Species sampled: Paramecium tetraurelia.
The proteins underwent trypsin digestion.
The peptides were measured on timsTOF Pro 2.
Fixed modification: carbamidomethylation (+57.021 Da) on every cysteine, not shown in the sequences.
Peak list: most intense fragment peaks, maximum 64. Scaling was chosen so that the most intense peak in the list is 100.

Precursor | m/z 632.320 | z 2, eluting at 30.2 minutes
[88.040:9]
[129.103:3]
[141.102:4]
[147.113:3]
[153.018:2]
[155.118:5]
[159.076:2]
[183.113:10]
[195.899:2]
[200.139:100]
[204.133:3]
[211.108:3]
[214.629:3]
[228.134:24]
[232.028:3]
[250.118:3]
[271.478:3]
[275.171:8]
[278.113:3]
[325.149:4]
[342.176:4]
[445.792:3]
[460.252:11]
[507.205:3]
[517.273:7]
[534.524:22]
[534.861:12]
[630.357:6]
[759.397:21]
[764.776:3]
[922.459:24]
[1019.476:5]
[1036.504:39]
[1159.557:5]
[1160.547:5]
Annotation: none
Candidate sequences: unidentified